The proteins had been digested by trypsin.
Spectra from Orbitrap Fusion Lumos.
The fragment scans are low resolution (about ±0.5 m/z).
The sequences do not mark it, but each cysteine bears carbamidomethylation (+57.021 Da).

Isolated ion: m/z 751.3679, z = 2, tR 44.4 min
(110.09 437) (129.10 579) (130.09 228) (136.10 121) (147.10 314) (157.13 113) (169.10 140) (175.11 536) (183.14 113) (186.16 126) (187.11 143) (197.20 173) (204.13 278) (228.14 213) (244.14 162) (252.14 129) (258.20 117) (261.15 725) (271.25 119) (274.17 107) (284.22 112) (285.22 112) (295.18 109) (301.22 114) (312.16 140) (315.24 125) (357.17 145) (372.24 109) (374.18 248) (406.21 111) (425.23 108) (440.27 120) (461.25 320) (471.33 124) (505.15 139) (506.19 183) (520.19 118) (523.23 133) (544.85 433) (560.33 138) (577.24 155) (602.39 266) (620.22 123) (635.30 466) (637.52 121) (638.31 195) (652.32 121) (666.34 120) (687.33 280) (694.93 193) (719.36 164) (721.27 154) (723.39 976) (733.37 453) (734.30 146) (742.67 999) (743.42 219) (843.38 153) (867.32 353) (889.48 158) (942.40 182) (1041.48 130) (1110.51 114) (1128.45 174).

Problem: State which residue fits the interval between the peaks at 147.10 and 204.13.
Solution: For a gap of 57.03, the match is glycine (G), with residue mass 57.02.

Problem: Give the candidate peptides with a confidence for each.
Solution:
* KDGGGGGFSLFSSTGK (confidence 90%)
* RAEYDQLWQHR (confidence 5%)

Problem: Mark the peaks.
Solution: y1 +K = 147.10; y2 +G = 204.13; y15^2+ = 687.33; b2 +KD = 244.14; b3 +G = 301.22; b12 = 1110.51; y1-18 = 129.10; y2-18 = 186.16; y2-17 = 187.11; y4-18 = 374.18; y5-18 = 461.25; b3-17 = 284.22; precursor-18^2+ = 742.67

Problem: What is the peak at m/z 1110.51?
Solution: What appears at m/z 1110.51 is b12, namely the first 12 residues (KDGGGGGFSLFS), charge 1+.

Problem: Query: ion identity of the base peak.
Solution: m/z 742.67 is identified as precursor-18^2+, representing the whole peptide after loss of water.